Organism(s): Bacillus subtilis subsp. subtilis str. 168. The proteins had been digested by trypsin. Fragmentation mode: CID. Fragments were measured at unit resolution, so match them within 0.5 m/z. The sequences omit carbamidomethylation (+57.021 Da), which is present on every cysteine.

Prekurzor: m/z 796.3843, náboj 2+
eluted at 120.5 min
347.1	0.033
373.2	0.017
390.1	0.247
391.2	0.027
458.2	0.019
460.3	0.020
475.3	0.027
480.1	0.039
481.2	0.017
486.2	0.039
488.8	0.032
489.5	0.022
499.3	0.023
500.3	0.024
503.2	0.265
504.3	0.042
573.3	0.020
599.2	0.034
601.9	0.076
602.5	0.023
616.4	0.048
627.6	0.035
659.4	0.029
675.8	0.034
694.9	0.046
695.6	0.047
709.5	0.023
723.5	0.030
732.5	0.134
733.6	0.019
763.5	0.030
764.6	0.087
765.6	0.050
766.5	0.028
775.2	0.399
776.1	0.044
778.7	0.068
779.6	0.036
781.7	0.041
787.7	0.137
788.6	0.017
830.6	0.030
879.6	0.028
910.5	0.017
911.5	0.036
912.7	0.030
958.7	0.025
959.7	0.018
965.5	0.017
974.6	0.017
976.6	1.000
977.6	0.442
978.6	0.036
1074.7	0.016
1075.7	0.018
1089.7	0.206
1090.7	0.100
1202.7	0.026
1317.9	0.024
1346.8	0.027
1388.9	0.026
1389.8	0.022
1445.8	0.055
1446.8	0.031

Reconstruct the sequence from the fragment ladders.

The 2+ precursor ion, m/z 796.3843, has neutral mass 1590.754 Da.

With water plus a proton (19.018) as the starting point, the y ladder from the C-terminus reads:
y? 627.6: +608.6 = an unassigned stretch
y? 764.6: +137.0 = H
y? 879.6: +115.0 = D
y? 976.6: +97.0 = P
y? 1089.7: +113.1 = L/I
y? 1202.7: +113.0 = L/I
y? 1317.9: +115.2 = D
y? 1388.9: +71.0 = A
MH+ - last y ion: 202.9 = an unassigned stretch

b-ion ladder, read starting at the N-terminus, from a single proton (1.007):
b? 390.1: +389.1 = an unassigned stretch
b? 503.2: +113.1 = L/I
b? 616.4: +113.2 = L/I
b? 965.5: +349.1 = a gap that could be W + Y
b? 1346.8: +381.3 = an unassigned stretch
b? 1445.8: +99.0 = V
What remains between the final b ion and the whole peptide (MH+, less water)? 128.0 = K/Q

Result: <gap 202.9>ADLLPDH<gap 381.3>V(K/Q), incomplete where a mass is shown. Each L may be isoleucine.

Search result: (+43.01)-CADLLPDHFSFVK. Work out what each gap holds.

- (+43.01)-C(+57.02): calculated 203.036, observed 202.9
- FSF: calculated 381.169, observed 381.3
Calculated mass 1590.750 Da; observed 1590.754 Da.

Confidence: 0.90
Fragment annotation:
ion	m/z
b3	390.1
b3 M+1	391.2
a4	475.3
b4	503.2
b4 M+1	504.3
y10 2+	601.9
b5	616.4
y5	627.6
y11 2+	659.4
y6	764.6
y6 M+1	765.6
precursor-H2O 2+	787.7
y7	879.6
y8-H2O	958.7
y8-H2O M+1	959.7
b8	965.5
y8	976.6
y8 M+1	977.6
y9	1089.7
y9 M+1	1090.7
y10	1202.7
y11	1317.9
b11	1346.8
y12	1388.9
y12 M+1	1389.8
b12	1445.8
b12 M+1	1446.8